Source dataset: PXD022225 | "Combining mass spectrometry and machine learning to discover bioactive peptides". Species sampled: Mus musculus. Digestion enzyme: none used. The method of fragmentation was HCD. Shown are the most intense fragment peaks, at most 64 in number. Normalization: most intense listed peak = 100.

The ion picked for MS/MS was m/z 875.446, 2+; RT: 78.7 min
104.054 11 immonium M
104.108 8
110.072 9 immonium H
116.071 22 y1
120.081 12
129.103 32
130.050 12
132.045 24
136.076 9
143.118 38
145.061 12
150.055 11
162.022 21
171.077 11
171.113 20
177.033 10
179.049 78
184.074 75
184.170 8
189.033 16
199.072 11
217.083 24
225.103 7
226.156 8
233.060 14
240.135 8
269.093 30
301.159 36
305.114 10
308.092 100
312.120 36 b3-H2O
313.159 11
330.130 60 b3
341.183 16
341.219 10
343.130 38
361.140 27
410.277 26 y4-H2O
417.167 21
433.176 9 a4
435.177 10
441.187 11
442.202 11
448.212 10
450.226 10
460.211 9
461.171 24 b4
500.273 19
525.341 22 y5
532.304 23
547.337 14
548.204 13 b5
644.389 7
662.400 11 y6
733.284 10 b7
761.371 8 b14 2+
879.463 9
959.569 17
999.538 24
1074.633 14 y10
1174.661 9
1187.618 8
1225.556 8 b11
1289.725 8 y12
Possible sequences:
#1 (+42.01)-ATDMSQGELIHPKALP	99%
PTMs: acetylation on the N-terminus
Calculated mass: 1748.8767 Da
Explained intensity: 23%
Backbone bonds with an ion: 9 of 15
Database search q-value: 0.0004
Protein's organism: Mus musculus
Residues the ladder does not order: A1-D3, E8-I10, P12-A14